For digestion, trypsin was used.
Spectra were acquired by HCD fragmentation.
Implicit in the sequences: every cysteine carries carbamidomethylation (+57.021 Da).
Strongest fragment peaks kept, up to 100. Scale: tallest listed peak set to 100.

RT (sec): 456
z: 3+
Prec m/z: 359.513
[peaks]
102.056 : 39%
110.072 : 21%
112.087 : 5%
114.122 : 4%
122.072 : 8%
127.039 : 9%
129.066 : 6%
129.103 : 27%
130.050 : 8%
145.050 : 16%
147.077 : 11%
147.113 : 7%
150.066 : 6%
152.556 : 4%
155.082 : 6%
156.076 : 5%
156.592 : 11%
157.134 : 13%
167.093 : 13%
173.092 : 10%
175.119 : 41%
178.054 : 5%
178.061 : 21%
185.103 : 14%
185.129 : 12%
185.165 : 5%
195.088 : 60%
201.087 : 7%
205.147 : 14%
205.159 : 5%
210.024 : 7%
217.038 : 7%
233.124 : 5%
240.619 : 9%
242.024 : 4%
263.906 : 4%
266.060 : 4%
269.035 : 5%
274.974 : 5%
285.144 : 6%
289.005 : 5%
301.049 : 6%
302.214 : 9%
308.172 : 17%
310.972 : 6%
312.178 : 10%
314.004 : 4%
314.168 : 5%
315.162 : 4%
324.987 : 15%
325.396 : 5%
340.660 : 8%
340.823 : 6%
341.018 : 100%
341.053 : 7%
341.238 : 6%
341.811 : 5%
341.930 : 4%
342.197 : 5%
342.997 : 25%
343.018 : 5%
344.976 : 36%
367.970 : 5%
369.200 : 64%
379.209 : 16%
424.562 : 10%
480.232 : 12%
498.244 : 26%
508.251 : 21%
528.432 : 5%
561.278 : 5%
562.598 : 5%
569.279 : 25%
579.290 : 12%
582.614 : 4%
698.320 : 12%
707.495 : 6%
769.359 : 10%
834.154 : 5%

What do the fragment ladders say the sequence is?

The precursor has m/z 359.513 and charge 3+, which gives a neutral mass of 1075.517 Da.

y series, read from the C-terminus, starting from water plus a proton (19.018):
y1 175.119: +156.101 = R
y2 312.178: +137.059 = H
y3 369.200: +57.022 = G
y4 498.244: +129.044 = E
y5 569.279: +71.035 = A
y6 698.320: +129.041 = E
y7 769.359: +71.039 = A
From the last y ion to the whole peptide (MH+): 307.17 = residues left unassigned

From the N-terminus, the b series, with one proton (1.007) as its origin:
b2 195.088: +194.081 = possibly G + H
b3 308.172: +113.084 = L/I
b4 379.209: +71.037 = A
b5 508.251: +129.042 = E
b6 579.290: +71.039 = A

That gives <gap 194.081>LAEAEGHR; these steps do not settle the rest. Any L could be I.

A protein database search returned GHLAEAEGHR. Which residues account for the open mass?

The gap of 194.081 is GH, calculated 194.080.
Whole peptide: calculated 1075.516 Da, measured 1075.517.

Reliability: 99%
Assigned peaks: 102.056 [immonium E]; 110.072 [immonium H]; 112.087 [immonium R-NH3]; 156.592 [y2++]; 157.134 [int LA-CO]; 167.093 [a2]; 173.092 [int AE-CO]; 175.119 [y1]; 185.103 [y3++]; 185.129 [int LA]; 195.088 [b2]; 201.087 [int AE]; 240.619 [y4-H2O++]; 285.144 [y5++]; 308.172 [b3]; 312.178 [y2]; 340.660 [y6-H2O++]; 369.200 [y3]; 379.209 [b4]; 480.232 [y4-H2O]; 498.244 [y4]; 508.251 [b5]; 561.278 [b6-H2O]; 569.279 [y5]; 579.290 [b6]; 698.320 [y6]; 769.359 [y7]